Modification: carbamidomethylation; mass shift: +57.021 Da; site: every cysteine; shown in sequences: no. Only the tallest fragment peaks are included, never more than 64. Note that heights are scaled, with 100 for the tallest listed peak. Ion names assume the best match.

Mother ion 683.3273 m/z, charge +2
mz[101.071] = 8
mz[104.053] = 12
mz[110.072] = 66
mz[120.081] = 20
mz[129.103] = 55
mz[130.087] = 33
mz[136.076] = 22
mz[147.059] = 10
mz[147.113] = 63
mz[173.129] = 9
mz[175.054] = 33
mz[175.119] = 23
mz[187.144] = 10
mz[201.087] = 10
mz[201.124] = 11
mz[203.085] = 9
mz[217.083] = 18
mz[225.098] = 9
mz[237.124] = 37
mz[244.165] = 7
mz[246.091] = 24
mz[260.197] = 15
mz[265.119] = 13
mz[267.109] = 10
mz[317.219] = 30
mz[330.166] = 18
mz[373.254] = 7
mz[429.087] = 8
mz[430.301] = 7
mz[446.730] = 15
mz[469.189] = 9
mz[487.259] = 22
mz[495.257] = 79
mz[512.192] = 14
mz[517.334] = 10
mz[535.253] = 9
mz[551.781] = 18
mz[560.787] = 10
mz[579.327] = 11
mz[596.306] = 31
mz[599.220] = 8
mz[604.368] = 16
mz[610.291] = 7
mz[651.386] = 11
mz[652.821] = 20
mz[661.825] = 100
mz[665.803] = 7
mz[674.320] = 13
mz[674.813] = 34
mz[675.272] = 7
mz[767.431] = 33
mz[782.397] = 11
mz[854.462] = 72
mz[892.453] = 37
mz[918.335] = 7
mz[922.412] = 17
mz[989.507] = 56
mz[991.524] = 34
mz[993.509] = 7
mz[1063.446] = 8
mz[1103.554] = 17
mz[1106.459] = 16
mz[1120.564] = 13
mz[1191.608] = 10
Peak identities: y1 (147.113) | y2 (260.197) | y3 (317.219) | y4 (430.301) | y5 (517.334) | y6 (604.368) | y7 (767.431) | y8 (854.462) | y9 (991.524) | y10 (1120.564) | y10(2+) (560.787) | y11 (1191.608) | y11(2+) (596.306) | b1 (175.054) | b2 (246.091) | b4 (512.192) | b5 (599.220) | b10 (1106.459) | y1-H2O (129.103) | y1-NH3 (130.087) | y9-H2O(2+) (487.259) | y10-H2O(2+) (551.781) | b8-H2O (918.335) | a1 (147.059) | precursor-H2O(2+) (674.320) | precursor-NH3(2+) (674.813) | internal-SL-CO (173.129) | internal-AE (201.087) | internal-SL (201.124) | internal-HS (225.098) | internal-EH (267.109) | immonium M (104.053) | immonium H (110.072) | immonium Y (136.076)
Likeliest peptide: [+43.0058]-MAEHSYSSLGLK
Confidence in the match: near certain
Elemental formula: C58H92N16O20S
Backbone bonds with an ion: 11 of 11
Order not shown by the fragments: none

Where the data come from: Origin (species): Homo sapiens. Sample details: material: kidney tissue; method: LC-MS/MS, Q Exactive HF. The proteins were cleaved with trypsin. Fragmentation by HCD.